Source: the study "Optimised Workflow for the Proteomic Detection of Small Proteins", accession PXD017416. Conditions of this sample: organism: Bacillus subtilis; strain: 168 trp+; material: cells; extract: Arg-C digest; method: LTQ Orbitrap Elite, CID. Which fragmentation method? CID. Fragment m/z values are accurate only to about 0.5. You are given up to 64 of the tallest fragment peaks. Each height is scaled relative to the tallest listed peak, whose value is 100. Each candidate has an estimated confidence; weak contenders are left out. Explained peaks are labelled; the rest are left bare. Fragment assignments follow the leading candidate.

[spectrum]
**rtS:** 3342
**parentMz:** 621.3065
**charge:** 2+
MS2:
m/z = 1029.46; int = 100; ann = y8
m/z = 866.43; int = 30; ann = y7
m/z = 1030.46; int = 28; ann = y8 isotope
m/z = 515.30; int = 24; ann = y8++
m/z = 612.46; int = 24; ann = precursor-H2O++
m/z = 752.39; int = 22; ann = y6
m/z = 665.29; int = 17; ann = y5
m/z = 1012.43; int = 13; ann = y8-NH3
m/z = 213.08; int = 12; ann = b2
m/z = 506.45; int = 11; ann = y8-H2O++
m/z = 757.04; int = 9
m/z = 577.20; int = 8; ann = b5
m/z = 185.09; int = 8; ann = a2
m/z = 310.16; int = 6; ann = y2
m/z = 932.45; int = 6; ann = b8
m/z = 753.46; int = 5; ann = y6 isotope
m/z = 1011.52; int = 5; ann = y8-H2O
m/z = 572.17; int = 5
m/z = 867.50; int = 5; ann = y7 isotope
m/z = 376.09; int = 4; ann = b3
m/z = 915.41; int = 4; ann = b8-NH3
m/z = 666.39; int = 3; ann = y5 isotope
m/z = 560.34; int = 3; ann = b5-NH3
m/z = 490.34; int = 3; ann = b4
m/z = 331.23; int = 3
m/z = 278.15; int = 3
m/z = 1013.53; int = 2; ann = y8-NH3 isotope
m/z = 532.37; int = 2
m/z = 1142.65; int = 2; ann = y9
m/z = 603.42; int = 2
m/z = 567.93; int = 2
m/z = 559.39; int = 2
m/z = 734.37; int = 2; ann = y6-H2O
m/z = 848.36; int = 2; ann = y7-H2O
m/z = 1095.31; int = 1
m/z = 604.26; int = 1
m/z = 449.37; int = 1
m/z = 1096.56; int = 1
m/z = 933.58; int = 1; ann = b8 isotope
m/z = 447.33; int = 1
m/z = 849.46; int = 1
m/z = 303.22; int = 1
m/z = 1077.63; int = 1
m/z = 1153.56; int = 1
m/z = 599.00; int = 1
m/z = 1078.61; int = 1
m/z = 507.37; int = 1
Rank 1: VIYNSPEEYK 99%
PTMs: none; Formula: C57H84N12O19; Cleavages seen: 6 of 9; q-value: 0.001; Precursor neutral mass: 1240.598 Da; Peptide ends: one end was not made by the enzyme